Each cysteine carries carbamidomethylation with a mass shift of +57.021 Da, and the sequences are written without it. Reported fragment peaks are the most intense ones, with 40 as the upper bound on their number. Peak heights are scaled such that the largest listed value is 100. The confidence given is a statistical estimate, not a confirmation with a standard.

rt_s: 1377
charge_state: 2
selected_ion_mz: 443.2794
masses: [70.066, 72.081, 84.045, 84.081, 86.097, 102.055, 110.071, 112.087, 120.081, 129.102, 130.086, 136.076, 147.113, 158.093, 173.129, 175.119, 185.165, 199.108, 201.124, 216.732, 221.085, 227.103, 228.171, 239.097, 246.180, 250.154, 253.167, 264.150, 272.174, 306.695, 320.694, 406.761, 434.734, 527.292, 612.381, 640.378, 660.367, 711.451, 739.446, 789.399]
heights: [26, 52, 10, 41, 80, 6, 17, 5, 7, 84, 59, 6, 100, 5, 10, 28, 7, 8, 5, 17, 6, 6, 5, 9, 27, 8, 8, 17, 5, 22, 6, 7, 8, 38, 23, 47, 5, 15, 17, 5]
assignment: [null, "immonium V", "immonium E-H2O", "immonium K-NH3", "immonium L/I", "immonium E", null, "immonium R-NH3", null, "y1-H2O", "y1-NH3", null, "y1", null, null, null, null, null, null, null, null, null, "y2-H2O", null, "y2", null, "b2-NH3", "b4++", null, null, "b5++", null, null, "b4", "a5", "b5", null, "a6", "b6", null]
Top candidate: LREQLVK
Match probability: 40%
Could also be: LREQIVK (40%); something unlisted (20%)
Mass alone cannot separate the I and L versions.
Neutral mass: 884.544 Da

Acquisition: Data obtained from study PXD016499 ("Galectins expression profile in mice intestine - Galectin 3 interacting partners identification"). The origin of the sample is Mus musculus. Conditions of this sample: strain: C57BL/6; material: jejunum enterocytes. Protease for the digest: trypsin. Fragmented using HCD.